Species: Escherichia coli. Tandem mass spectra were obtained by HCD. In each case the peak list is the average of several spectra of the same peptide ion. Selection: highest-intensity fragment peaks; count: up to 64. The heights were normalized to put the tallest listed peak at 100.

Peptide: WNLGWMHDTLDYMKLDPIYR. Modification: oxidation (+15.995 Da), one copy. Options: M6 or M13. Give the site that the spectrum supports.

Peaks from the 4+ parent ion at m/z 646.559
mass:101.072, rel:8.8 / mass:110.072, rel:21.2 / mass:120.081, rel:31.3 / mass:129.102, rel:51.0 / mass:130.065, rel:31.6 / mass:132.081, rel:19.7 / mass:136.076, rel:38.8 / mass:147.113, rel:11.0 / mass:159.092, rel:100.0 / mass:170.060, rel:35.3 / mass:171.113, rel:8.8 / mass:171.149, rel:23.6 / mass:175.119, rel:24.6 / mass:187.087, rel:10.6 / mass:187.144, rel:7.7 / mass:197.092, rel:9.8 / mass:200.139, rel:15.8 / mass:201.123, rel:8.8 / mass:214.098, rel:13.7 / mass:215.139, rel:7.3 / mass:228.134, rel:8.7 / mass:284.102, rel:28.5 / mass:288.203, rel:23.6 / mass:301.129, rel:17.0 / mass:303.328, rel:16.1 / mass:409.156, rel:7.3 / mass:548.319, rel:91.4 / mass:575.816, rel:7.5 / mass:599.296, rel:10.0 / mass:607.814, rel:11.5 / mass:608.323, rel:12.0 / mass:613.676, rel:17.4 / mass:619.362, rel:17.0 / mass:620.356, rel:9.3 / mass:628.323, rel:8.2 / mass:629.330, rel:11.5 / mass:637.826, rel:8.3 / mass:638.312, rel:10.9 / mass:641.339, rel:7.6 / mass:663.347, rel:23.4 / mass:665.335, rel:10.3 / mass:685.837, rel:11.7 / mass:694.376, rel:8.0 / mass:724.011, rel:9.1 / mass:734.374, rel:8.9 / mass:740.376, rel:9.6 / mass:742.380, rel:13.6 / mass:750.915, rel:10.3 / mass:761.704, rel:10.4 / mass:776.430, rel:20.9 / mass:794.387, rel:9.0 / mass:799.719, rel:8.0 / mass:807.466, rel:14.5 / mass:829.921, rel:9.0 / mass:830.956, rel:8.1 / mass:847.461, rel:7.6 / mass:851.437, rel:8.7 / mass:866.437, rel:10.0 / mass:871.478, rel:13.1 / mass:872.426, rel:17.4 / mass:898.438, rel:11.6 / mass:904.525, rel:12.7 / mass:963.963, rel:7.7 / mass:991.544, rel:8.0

The site is M13, that is, WNLGWMHDTLDYM(+15.99)KLDPIYR. Compatible with y9(2+) at 607.814, y10(2+) at 665.335 and y14(2+) at 898.438: M13. Not compatible: M6.

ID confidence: 0.99
Matched peaks:
159.092,imm W
548.319,y4
136.076,imm Y
284.102,b2-17
175.119,y1
663.347,y5
110.072,imm H
776.430,y6
301.129,b2
200.139,internal NL-28
904.525,y7
608.323,y9(2+)+i
898.438,y14(2+)
607.814,y9(2+)
761.704,y18(3+)
665.335,y10(2+)
866.437,y14-64(2+)
599.296,y14(3+)
724.011,y17(3+)
829.921,y13(2+)
171.113,internal LG
228.134,internal NL
799.719,y19(3+)
963.963,y15(2+)
187.144,internal TL-28
575.816,y9-64(2+)
215.139,internal TL